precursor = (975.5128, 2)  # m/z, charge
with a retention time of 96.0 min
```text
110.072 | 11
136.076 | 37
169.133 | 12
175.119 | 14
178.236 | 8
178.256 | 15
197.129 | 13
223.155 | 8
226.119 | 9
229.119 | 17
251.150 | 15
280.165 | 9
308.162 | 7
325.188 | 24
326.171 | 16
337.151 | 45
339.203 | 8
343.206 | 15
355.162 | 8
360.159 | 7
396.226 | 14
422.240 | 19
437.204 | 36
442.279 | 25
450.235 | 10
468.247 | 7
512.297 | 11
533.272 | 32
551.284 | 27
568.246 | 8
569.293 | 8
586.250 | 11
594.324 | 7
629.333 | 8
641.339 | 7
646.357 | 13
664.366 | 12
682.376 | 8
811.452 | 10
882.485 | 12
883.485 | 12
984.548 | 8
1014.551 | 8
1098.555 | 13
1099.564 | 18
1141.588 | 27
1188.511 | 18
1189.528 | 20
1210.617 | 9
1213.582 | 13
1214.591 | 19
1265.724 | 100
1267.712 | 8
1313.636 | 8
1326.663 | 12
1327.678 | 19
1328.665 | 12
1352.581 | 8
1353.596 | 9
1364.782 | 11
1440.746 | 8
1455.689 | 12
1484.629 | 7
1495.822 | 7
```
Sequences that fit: {"EPVEMVPALTVNIDVPAR": 0.90}
Mods: none; Elemental formula: C86H144N22O27S; Theoretical neutral mass: 1949.0292 Da; Precursor error: -9.3 ppm; Share of listed intensity explained: 29%; Bond coverage: 9 of 17; Observed mass: 1949.011 Da
What each peak is:
y1 175.119
b3-H2O 308.162
b3 326.171
y3 343.206
internal VEM 360.159
b4-H2O 437.204
y4 442.279
b5-H2O 568.246
b5 586.250
y8 883.485
y9 984.548
y12 1265.724
y13 1364.782
y14 1495.822

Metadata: Species: Moorella thermoacetica ATCC 39073. Proteomics of the Moorella thermoacetica-CdS photosynthetic biohybrid system, aiming to clarify electron transport, CO2 fixation and energy production. The sample was digested using trypsin. Measured on Orbitrap Fusion Lumos (HCD).